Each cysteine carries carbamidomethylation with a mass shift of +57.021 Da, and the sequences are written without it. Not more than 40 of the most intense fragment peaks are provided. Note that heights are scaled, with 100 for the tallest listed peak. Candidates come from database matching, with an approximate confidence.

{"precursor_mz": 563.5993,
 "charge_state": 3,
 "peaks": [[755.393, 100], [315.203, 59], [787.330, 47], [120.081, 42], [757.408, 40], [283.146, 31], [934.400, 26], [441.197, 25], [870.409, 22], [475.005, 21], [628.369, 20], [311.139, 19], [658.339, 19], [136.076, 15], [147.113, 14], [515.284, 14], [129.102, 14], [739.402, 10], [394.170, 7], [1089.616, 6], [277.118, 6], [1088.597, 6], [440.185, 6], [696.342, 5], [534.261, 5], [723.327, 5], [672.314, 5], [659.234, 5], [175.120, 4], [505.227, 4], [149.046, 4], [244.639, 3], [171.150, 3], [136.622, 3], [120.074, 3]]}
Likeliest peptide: KPPSM[+15.9949]DDFPDLDPAK
Probability: 90%
Mods: oxidation on M5 | Matched intensity: 59% | Cleavages seen: 5 of 14 | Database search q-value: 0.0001 | Source protein: Protein CASC3 (LOC113494111, A0A7E5VIH8)
Interpreted peaks: y1 +K 147.113 | y3 +PA 315.203 | y6 +DLD 658.339 | y7 +P 755.393 | b7 787.330 | b7(2+) 394.170 | b8 +F 934.400 | y1-H2O 129.102 | y13-H2O(2+) 723.327 | int. PDLD 441.197 | int. PPSM[+15.9949]DD 659.234 | imm(F) 120.081

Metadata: Species listed for the study: Spodoptera frugiperda and Trichoplusia ni. Proteins were subjected to digestion with trypsin. These are deconvoluted peaks, so an ion of higher charge, the precursor included, can appear at its 1+ m/z.